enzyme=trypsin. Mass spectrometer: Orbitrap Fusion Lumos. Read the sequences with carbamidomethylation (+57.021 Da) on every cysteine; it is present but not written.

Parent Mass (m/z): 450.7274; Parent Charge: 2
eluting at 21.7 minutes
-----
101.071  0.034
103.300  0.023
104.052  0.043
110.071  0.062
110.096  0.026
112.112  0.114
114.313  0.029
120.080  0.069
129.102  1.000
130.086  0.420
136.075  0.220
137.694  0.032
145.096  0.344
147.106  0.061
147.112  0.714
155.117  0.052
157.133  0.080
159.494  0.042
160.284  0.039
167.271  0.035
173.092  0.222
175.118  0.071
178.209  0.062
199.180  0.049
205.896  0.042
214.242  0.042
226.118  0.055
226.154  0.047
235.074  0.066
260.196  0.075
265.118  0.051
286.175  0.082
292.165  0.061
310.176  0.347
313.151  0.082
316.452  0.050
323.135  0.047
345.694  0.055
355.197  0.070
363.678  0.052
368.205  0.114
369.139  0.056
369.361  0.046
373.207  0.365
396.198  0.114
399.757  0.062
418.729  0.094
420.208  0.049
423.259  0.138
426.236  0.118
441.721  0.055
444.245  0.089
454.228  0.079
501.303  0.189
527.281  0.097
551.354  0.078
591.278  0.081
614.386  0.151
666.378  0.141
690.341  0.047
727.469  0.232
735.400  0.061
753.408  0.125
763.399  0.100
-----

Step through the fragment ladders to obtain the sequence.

Precursor record: m/z 450.7274 | charge 2+ | neutral mass 899.440 Da.

From the C-terminus, the y series, with water plus one proton (19.018) as its origin:
y1 147.112: +128.094 = K
y2 310.176: +163.064 = Y
y3 423.259: +113.083 = L/I
y4 551.354: +128.095 = K
y5 666.378: +115.024 = D
y6 753.408: +87.030 = S
End of the y ladder to MH+: 147.04 = M(+15.99)

The b-ion series, read from the N-terminus, with a start of 1.007 (one proton):
b2 235.074: +234.067 = tentatively M(+15.99) + S, order unknown
b? 591.278: +356.204 = unidentified residues
From the last b ion up to MH+ less water: 291.16 = tentatively K + Y, order unknown

We match the spectrum to M(ox)SDKLYK, calculated mass 899.442 Da. These steps cannot tell L from I.

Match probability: 99%
Assignments:
* 147.112 = y_1+
* 310.176 = y_2+
* 423.259 = y_3+
* 551.354 = y_4+
* 666.378 = y_5+
* 753.408 = y_6+
* 235.074 = b_2+
* 591.278 = b_5+
* 129.102 = y_1-H2O+
* 130.086 = y_1-NH3+
* 292.165 = y_2-H2O+
* 735.400 = y_6-H2O+
* 368.205 = y_6-H2O++
* 527.281 = b_5-CH4SO+
* 690.341 = b_6-CH4SO+
* 418.729 = precursor-CH4SO++
* 441.721 = precursor-H2O++
* 444.245 = internal SDKL
* 104.052 = Imm-M
* 136.075 = Imm-Y
Likely co-fragmented peptide: TALIKPEK, charge 2, m/z 450.28; its peaks: b_2+ 173.092, b_3+ 286.175, y_3+ 373.207, y_4+ 501.303, y_5+ 614.386, y_6+ 727.469